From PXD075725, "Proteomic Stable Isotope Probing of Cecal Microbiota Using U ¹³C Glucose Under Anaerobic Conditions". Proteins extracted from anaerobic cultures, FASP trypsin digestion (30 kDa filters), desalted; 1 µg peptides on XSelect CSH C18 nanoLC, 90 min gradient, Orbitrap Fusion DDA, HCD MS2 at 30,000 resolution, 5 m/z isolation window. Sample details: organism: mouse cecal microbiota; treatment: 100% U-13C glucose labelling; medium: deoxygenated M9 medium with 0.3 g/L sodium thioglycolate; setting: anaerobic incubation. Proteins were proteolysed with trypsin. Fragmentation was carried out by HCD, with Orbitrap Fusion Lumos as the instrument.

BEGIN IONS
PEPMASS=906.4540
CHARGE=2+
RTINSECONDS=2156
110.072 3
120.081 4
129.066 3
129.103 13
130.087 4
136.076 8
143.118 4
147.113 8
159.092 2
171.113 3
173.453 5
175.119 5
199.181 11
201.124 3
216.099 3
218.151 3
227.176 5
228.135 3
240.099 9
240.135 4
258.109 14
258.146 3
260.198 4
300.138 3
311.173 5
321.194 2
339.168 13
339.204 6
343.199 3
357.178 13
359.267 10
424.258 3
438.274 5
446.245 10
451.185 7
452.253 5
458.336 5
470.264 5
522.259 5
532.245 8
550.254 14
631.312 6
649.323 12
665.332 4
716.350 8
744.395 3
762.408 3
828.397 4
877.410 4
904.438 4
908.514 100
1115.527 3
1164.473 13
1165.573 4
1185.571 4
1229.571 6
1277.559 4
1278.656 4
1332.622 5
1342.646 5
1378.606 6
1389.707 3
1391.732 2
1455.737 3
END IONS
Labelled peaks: y1 +K 147.113 | y6 665.332 | y7 +Y 828.397 | y9 +TW 1115.527 | y10 +N 1229.571 | y11 +I 1342.646 | y12 +I 1455.737 | b2 +EQ 258.109 | b3 +V 357.178 | b4 +I 470.264 | y1-H2O 129.103 | y1-NH3 130.087 | y10-CH4SO 1165.573 | y11-CH4SO 1278.656 | y12-CH4SO 1391.732 | b2-H2O 240.099 | b3-H2O 339.168 | b4-H2O 452.253 | imm. Y 136.076 | imm. W 159.092
Putative peptide: EQVIINTWYGGEM(ox)KK, 75%; or EQVILNTWYGGEM(ox)KK, 25%
The sequence fits with Ile and with Leu.